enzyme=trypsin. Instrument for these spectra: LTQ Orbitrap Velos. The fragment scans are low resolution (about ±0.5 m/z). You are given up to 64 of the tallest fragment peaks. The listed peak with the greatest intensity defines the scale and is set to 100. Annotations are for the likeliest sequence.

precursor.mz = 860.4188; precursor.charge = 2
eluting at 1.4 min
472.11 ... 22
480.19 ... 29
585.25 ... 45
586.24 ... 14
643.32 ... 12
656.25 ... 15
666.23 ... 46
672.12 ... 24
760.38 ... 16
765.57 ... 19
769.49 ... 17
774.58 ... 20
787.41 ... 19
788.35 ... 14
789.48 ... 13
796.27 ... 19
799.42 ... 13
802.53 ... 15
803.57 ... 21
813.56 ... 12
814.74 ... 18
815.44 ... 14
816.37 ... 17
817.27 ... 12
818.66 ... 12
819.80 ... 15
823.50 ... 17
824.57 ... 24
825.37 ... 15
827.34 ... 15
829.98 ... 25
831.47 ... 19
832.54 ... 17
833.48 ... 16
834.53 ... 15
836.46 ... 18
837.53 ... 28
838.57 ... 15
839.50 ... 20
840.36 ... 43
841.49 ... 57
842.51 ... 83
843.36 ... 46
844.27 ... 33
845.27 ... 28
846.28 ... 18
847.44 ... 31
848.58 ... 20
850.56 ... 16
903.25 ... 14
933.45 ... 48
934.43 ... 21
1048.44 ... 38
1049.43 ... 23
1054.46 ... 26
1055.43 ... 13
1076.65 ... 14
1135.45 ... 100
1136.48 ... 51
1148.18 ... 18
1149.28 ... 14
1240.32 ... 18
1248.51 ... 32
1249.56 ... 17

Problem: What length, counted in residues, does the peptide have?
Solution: Residues: 16.

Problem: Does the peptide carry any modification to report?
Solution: No, nothing to report.

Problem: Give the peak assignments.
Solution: y4 480.19 | y6 666.23 | y9 933.45 | y10 1048.44 | y11 1135.45 | y12 1248.51 | b4 472.11 | b5 585.25 | b7 787.41 | b10 1054.46 | b8-H2O 840.36 | b5+i 586.24 | y9+i 934.43 | y10+i 1049.43 | b10+i 1055.43 | y11+i 1136.48 | y12+i 1249.56

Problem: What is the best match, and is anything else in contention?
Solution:
1. GDWLLSDAPVGEAFSR - firm, 99%

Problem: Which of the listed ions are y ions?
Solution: y4, y6, y9, y10, y11 and y12.

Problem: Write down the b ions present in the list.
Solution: b4, b5, b7 and b10.

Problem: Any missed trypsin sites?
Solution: None present.